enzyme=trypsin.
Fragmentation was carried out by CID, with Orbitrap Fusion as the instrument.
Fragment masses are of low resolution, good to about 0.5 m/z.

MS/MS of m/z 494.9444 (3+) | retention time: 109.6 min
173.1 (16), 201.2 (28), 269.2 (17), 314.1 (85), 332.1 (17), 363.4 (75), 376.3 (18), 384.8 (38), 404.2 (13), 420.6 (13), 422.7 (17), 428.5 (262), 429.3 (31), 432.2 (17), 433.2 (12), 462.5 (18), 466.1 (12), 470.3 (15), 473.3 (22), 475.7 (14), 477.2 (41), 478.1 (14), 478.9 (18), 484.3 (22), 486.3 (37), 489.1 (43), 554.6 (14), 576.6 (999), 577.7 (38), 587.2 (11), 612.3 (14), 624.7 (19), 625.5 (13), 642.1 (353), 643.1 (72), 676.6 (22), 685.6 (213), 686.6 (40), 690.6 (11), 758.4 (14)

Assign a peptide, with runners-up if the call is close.
ISMPDVDLHVK[TMT6plex] (prob. 99%)

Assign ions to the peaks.
b2 201.2 | b3-H2O or y6³⁺ 314.1 | y4²⁺ 363.4 | y8³⁺ 384.8 | y9³⁺ 428.5 | b4 429.3 | prec-H2O³⁺ 489.1 | y8²⁺ 576.6 | y9²⁺ 642.1 | y10-H2O²⁺ 676.6 | y10²⁺ 685.6 | b7 758.4

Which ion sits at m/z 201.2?
The peak at m/z 201.2 is b2: the first 2 residues (IS), charge 1+.

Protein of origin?
Neuroblast differentiation-associated protein AHNAK (AHNAK, Q09666), residues 697 to 707.

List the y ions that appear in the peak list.
y4, y8, y9 and y10.